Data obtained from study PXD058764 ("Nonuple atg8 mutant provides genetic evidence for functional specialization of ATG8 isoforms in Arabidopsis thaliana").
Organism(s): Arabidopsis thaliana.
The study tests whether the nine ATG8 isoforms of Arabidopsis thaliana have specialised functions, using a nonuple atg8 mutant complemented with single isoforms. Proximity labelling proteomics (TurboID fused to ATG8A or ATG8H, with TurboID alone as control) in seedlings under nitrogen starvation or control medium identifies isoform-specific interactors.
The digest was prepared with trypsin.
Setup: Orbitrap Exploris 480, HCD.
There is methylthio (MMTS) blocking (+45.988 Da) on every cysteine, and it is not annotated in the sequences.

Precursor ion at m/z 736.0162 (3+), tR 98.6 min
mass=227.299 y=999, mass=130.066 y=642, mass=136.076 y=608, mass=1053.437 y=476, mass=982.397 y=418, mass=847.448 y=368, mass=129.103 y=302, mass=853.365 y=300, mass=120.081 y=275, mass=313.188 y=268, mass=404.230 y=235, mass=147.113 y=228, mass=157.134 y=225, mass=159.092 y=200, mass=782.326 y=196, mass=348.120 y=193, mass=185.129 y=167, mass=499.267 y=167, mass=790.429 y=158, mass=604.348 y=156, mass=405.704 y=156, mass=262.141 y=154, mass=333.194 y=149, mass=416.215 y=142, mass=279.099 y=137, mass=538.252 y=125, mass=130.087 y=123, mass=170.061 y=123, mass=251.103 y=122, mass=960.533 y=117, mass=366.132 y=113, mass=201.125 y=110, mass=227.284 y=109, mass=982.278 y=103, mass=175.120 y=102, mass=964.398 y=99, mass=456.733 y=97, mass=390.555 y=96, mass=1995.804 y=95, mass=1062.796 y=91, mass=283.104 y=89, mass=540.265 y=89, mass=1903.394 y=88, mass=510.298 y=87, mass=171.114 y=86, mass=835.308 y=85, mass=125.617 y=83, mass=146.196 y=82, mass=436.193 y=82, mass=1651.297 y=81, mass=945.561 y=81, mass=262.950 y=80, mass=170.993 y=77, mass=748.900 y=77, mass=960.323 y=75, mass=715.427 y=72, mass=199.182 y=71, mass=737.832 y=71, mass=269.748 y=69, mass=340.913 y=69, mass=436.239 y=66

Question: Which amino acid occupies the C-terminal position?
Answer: K, lysine.

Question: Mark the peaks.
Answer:
  147.113 y1 +K
  262.141 y2 +D
  538.252 y4 +FE
  782.326 y6 +DE
  853.365 y7 +A
  982.397 y8 +E
  1053.437 y9 +A
  185.129 b2 +AI
  313.188 b3 +Q
  499.267 b4 +W
  129.103 y1-H2O
  130.087 y1-NH3
  964.398 y8-H2O
  157.134 a2
  120.081 F immonium
  159.092 W immonium

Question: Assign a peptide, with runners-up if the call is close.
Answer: {"AIQWLEGNQLAEADEFEDK": "99%"}

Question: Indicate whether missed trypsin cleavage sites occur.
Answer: No missed cleavages.